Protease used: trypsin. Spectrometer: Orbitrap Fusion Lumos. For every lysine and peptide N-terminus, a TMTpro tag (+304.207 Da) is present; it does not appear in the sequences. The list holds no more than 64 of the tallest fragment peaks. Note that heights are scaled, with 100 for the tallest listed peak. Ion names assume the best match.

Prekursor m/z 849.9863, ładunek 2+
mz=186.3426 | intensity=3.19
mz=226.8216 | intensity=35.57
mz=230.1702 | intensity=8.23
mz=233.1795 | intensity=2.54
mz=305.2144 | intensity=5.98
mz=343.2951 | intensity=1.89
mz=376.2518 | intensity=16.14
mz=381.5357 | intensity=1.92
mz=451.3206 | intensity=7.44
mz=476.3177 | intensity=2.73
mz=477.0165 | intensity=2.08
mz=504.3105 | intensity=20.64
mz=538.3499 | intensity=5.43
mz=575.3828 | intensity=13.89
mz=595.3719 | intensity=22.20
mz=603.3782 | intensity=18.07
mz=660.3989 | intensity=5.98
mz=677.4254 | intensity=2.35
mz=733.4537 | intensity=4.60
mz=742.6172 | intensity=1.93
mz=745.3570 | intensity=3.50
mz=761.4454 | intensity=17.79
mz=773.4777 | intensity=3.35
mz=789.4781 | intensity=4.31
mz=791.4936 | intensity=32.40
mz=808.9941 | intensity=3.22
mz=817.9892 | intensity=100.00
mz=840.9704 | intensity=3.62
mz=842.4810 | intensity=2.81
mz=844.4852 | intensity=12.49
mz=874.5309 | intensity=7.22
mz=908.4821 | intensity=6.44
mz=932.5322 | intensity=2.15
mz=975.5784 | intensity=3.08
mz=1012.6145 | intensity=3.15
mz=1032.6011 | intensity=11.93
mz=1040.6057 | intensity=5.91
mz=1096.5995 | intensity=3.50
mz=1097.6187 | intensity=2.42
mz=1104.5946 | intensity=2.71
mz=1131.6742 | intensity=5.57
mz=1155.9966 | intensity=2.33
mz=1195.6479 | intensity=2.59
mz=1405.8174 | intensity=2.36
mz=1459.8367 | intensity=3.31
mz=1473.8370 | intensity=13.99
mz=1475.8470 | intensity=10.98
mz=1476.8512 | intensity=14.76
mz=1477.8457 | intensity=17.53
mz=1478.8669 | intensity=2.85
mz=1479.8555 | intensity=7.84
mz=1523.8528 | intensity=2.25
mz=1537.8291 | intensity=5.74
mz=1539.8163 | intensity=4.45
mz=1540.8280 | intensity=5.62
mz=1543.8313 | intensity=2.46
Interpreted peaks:
451.3206	y1 +K
538.3499	y2 +S
595.3719	y3 +G
791.4936	y5 +PV
1096.5995	y8 +GTM[Oxidation]
376.2518	b1 +A
504.3105	b2 +Q
603.3782	b3 +V
660.3989	b4 +G
761.4454	b5 +T
908.4821	b6 +M[Oxidation]
1104.5946	b8 +PV
773.4777	y5-H2O
874.5309	y6-CH4SO
975.5784	y7-CH4SO
1032.6011	y8-CH4SO
1131.6742	y9-CH4SO
844.4852	b6-CH4SO
1040.6057	b8-CH4SO
1097.6187	b9-CH4SO
476.3177	a2
575.3828	a3
733.4537	a5
817.9892	p-CH4SO^2
305.2144	tag ion
Best match: AQVGTM[Oxidation]PVGSK
Probability correct: 99%
Competing matches: none
Precursor mass error: -3.0 ppm; Backbone bonds with an ion: 9 of 10; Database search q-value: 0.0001; Order not shown by the fragments: P7-V8